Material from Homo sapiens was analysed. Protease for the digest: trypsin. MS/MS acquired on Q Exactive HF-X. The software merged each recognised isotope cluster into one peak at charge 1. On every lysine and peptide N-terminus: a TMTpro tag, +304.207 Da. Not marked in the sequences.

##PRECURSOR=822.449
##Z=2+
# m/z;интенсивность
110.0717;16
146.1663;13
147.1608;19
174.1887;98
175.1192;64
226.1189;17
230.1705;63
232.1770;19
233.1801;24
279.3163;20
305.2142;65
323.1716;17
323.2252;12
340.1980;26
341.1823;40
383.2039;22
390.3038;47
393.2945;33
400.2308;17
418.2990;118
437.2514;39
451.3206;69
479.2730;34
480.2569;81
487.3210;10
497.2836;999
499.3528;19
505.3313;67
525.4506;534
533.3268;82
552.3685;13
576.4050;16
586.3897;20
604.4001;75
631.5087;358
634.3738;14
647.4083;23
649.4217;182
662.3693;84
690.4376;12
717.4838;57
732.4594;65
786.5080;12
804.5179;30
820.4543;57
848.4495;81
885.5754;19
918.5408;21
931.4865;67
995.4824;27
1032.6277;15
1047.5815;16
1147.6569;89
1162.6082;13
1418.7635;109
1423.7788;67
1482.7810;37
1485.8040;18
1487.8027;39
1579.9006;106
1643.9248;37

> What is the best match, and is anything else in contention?
LDEWM[Oxidation]PTK
Probability: 0.99

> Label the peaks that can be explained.
intact tag = 305.2142, a1 = 390.3038, b1 = 418.2990, y1 = 451.3206, a2 = 505.3313, b2 = 533.3268, y2 = 552.3685, a3 = 634.3738, y3 = 649.4217, b3 = 662.3693, y4-CH4SO = 732.4594, a4 = 820.4543, b4 = 848.4495, y5-CH4SO = 918.5408, b5-CH4SO = 931.4865, b5 = 995.4824, y6-CH4SO = 1047.5815, y7-CH4SO = 1162.6082

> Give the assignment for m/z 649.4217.
You are looking at y3 at m/z 649.4217, which corresponds to the last 3 residues (PTK), charge 1+.

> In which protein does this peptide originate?
Large ribosomal subunit protein mL39 (MRPL39, Q9NYK5), residues 189 to 196.